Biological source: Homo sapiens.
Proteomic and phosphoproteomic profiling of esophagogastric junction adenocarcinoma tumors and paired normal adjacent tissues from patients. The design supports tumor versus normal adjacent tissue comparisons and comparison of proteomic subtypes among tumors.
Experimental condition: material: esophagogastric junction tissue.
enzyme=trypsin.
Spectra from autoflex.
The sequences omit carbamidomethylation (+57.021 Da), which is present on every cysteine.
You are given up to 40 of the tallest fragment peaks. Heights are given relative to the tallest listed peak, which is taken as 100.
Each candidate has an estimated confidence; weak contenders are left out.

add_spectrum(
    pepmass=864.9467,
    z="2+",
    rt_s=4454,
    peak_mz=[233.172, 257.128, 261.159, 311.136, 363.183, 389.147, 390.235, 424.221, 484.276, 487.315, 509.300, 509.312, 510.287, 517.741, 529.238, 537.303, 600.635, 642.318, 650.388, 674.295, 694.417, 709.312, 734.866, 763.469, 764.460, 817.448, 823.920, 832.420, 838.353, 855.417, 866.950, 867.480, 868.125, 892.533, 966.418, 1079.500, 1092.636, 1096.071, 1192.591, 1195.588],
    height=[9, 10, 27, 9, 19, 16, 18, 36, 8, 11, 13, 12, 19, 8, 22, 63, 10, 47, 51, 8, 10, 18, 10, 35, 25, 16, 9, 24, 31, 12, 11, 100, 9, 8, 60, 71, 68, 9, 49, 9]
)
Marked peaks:
y9	1079.500
b4	537.303
y8	966.418
b5	650.388
y10	1192.591
b3	424.221
b6	763.469
y7	838.353
b2	261.159
y3	363.183
internal YLL	390.235
y6	709.312
a4	509.312
y12 2+	734.866
internal FY	311.136
internal LLQE	484.276
Potential peptides: {"IFYLLLQECSVTDK": "near certain"}
Molecular formula: C79H125N17O24S; Mass error: -0.9 ppm; Intensity explained: 52%; Backbone bonds with an ion: 8 of 13; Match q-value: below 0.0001; Protein: Ubiquitin carboxyl-terminal hydrolase CYLD (CYLD, Q9NQC7); Order not shown by the fragments: I1-F2, C9-V11, T12-K14